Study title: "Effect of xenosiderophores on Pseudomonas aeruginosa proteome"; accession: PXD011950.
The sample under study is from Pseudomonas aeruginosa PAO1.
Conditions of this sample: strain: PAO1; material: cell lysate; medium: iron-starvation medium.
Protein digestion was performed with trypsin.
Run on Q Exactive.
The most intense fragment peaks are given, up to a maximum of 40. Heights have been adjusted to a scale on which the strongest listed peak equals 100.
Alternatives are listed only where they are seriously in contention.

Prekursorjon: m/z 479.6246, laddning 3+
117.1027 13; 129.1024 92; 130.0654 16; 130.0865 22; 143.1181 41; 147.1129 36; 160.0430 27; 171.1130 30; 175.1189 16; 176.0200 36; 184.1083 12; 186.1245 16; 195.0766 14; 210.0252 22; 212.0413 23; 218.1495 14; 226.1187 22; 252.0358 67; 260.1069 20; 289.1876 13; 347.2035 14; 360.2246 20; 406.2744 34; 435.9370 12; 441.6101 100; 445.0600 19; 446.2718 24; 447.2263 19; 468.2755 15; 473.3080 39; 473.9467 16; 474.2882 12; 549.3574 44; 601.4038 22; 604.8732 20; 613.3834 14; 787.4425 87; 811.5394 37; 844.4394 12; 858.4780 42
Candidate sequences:
* NPQTGKPIKIAAAK (confidence 0.99)
PTMs: none
Chemical formula: C64H113N19O18
Backbone bonds with an ion: 10 of 13
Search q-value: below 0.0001
Measured neutral mass: 1435.852 Da
Fragment ions: {"147.1129": "y1", "218.1495": "y2", "289.1876": "y3", "360.2246": "y4", "473.3080": "y5", "601.4038": "y6", "811.5394": "y8", "406.2744": "y8++", "549.3574": "y11++", "613.3834": "y12++", "441.6101": "y13+++", "129.1024": "y1-H2O", "130.0865": "y1-NH3", "604.8732": "y12-NH3++", "195.0766": "b2-NH3", "184.1083": "a2", "473.9467": "precursor-NH3+++"}